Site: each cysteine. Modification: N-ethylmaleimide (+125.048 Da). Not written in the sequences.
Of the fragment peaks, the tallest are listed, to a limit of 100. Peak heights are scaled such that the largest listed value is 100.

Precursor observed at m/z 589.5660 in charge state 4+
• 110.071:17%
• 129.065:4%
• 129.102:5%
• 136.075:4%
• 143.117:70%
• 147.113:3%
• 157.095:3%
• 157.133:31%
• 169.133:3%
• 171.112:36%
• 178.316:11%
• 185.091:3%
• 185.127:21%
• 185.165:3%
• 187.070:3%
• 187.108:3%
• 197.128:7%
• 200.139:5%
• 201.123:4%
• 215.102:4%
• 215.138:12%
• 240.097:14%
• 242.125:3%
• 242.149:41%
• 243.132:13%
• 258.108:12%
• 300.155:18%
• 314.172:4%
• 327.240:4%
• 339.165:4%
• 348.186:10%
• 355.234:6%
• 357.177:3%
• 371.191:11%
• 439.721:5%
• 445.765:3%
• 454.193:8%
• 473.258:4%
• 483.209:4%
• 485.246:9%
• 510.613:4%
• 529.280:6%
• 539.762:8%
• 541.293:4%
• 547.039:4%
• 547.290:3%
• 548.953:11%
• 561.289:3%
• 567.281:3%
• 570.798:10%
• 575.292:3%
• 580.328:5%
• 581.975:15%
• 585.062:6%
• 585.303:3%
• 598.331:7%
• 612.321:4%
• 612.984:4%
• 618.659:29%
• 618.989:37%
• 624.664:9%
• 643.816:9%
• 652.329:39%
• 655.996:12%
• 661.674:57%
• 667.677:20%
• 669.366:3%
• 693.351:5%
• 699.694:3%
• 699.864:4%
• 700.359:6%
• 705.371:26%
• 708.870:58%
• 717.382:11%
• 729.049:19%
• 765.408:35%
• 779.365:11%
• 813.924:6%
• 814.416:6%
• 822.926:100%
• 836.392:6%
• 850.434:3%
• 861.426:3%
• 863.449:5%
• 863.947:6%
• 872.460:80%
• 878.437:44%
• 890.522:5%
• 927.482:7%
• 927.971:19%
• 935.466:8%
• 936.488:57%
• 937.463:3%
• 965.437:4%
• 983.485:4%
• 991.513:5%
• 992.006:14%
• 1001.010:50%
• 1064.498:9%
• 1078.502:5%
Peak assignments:
mz,ion
110.07,immonium H
129.10,y1-H2O
136.08,immonium Y
143.12,a2
147.11,y1
157.13,internal-LA-CO
171.11,b2
185.13,internal-LA
187.11,internal-VD-CO
215.10,internal-VD
215.14,internal-LE-CO
240.10,internal-EQ-H2O
242.15,b3
243.13,internal-LE
258.11,internal-EQ
314.17,internal-ALE
327.24,a4
339.17,internal-EQV-H2O
348.19,y3
355.23,b4
357.18,internal-EQV
371.19,internal-LEQ
485.25,y4
510.61,y13^3
529.28,y18^4
547.04,y19^4
547.29,y19^4 iso1
548.95,y14^3
570.80,y10^2
581.98,y15^3
585.06,parent-H2O^4
585.30,parent-NH3^4
598.33,y5
624.66,y16^3
643.82,y11-NH3^2
652.33,y11^2
667.68,y17^3
669.37,y6
699.86,y12-H2O^2
700.36,y12-NH3^2
705.37,y18^3
708.87,y12^2
729.05,y19^3
765.41,y13^2
813.92,y14-H2O^2
814.42,y14-NH3^2
822.93,y14^2
863.45,y15-H2O^2
863.95,y15-NH3^2
872.46,y15^2
927.48,b17-NH3^2
927.97,y16-NH3^2
936.49,y16^2
992.01,y17-H2O^2
1001.01,y17^2
Candidate sequences: {"GLALEQVDILYRNSNALHSNK": "confident, 99%"}
Formula: C102H167N31O33
Calculated monoisotopic mass: 2354.2343 Da
Explained intensity: 72%
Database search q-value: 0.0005
Measured neutral mass: 2354.235 Da

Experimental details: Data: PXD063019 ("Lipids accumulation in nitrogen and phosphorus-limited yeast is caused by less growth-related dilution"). Species in the dataset: Yarrowia lipolytica and Rhodotorula toruloides. The study tests whether lipid accumulation in nitrogen- or phosphorus-limited oleaginous yeasts comes from higher lipid biosynthetic flux or from less dilution by growth, using 13C-glucose tracing and quantitative proteomics in Rhodotorula toruloides and Yarrowia lipolytica. These runs are label-free, absolute-quantification proteomics of R. toruloides lysate spiked with the UPS2 standard and fractionated by reverse-phase HPLC. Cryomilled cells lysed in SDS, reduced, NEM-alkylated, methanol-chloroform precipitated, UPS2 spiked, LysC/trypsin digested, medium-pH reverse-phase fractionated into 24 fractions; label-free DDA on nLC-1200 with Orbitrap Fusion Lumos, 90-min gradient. Sample details: strain: IFO0880; material: cells; method: label-free data-dependent acquisition, Orbitrap Fusion Lumos. Enzyme used for proteolysis: trypsin. Method used for fragmentation: HCD.